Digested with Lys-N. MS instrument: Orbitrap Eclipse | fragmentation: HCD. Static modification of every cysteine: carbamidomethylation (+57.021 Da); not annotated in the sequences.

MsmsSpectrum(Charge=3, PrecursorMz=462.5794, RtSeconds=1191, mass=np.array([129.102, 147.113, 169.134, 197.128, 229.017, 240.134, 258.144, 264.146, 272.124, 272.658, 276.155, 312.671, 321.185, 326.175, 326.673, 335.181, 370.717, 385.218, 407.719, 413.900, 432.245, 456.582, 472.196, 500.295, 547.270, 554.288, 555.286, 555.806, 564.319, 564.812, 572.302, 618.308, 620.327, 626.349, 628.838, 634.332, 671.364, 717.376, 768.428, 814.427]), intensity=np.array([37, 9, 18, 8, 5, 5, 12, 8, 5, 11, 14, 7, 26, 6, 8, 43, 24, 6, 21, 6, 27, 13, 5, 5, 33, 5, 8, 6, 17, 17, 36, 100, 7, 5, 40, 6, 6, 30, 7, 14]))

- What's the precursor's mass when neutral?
  Applying (m/z − 1.00728) × 3 yields 1384.716 Da.

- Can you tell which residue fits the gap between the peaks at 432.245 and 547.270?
  The difference is 115.025, which corresponds to aspartate (D), residue mass 115.027.

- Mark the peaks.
  y1 at 147.113 | y2 at 276.155 | y4 at 432.245 | y5 at 547.270 | y6 at 618.308 | y7 at 717.376 | y8 at 814.427 | y8^2 at 407.719 | b2^2 at 129.102 | b5 at 572.302 | b6^2 at 335.181 | b7 at 768.428 | y2-H2O at 258.144 | b5-H2O at 554.288 | b6-H2O^2 at 326.175 | internal-PV-CO at 169.134 | internal-PV at 197.128 | internal-DGV at 272.124

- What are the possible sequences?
  KKDEAPVADGVEK
Assignment confidence: 99%

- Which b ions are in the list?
  b2, b5, b6 and b7.

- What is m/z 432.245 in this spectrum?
  Identity of m/z 432.245: y4 - the last 4 residues (GVEK), charge 1+.

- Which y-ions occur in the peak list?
  y1, y2, y4, y5, y6, y7 and y8.

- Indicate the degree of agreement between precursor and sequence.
  Computed m/z 462.5805, giving -2.5 ppm error.